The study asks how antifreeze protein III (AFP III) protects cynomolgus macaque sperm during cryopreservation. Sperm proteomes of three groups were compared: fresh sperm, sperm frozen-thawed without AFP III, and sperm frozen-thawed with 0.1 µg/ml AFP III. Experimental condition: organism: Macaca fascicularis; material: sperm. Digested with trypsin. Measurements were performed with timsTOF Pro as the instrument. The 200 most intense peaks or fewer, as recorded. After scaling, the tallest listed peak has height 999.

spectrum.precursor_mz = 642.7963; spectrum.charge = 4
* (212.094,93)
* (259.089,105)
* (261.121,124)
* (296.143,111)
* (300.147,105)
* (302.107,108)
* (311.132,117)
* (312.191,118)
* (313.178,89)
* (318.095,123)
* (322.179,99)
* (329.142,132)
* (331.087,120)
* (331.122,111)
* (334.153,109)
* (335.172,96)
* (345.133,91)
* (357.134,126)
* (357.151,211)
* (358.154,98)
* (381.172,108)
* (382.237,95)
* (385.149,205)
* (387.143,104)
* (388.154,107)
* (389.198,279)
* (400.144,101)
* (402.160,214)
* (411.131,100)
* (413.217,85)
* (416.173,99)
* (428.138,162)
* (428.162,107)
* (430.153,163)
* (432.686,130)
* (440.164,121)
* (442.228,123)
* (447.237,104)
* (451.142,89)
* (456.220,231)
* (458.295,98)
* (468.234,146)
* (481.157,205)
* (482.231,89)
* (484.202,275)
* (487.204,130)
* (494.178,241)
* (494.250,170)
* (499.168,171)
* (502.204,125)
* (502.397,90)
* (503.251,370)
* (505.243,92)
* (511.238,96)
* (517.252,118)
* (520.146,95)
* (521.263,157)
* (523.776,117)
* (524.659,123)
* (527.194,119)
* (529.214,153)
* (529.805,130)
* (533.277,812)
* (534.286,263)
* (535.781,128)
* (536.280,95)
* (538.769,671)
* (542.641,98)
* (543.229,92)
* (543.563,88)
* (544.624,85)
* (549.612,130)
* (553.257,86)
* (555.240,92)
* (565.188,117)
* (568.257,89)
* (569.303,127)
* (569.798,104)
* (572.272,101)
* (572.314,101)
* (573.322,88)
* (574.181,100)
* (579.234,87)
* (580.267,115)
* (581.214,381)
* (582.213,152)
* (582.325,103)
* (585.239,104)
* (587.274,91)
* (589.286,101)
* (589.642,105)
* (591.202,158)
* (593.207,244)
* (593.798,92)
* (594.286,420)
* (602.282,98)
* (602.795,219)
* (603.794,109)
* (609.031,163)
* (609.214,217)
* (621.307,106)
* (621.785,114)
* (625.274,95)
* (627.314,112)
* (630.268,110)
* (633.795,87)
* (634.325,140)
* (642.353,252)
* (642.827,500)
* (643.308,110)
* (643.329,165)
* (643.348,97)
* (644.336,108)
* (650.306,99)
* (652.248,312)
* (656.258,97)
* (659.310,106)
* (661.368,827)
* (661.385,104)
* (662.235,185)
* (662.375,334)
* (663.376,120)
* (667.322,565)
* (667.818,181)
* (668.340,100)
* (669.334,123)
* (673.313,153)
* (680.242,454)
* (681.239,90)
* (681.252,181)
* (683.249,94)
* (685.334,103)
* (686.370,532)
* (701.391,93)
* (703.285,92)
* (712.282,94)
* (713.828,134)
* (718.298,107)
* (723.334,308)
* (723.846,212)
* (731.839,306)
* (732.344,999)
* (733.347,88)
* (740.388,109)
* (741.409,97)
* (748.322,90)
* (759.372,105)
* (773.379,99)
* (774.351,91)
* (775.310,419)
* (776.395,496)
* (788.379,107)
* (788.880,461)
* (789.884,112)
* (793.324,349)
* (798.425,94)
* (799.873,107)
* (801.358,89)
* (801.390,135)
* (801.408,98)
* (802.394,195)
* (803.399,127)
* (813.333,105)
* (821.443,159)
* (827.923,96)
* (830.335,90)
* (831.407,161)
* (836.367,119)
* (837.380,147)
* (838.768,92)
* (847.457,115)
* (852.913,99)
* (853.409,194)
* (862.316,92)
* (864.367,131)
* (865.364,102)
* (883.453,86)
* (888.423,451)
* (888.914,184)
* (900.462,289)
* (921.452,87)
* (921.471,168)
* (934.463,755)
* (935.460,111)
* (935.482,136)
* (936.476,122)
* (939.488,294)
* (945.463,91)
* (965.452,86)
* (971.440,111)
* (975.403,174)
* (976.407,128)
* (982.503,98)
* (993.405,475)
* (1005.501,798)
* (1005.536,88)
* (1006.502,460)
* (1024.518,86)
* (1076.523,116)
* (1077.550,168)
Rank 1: YSN[Deamidated]DGAALAELEEQAASADKPNFR - fairly confident, 90%
Theoretical neutral mass: 2567.1776 Da
Precursor mass error: -8.4 ppm
Matched intensity: 40%
Neutral mass: 2567.156 Da
Stretches of unproven order: Y1-S2, N3-D4, G5-A6, S17-A18, P21-N22, F23-R24
Peak labels: EE internal = 259.089; EQA-H2O internal = 311.132; y2 = 322.179; EQA internal = 329.142; b4 = 481.157; y9-H2O^2 = 494.250; y9^2 = 503.251; y4 = 533.277; y10^2 = 538.769; y22^4 = 580.267; a6 = 581.214; a6 M+1 = 582.213; b6-H2O = 591.202; y11-H2O^2 = 593.798; y11-NH3^2 = 594.286; y11^2 = 602.795; b6 = 609.214; a7 = 652.248; y5 = 661.368; b7-H2O = 662.235; y5 M+1 = 662.375; y5 M+2 = 663.376; y12^2 = 667.322; y12^2 M+1 = 667.818; b7 = 680.242; b7 M+1 = 681.252; y13-NH3^2 = 723.334; y13^2 = 731.839; y6-NH3 = 759.372; b8-H2O = 775.310; y6 = 776.395; y14^2 = 788.379; b8 = 793.324; a9 = 836.367; y15^2 = 852.913; y15^2 M+1 = 853.409; b9 = 864.367; b9 M+1 = 865.364; y16^2 = 888.423; y8 = 934.463; y8 M+1 = 935.460; b10-H2O = 975.403; b10-H2O M+1 = 976.407; b10 = 993.405; y9 = 1005.501; y9 M+1 = 1006.502; y10 = 1076.523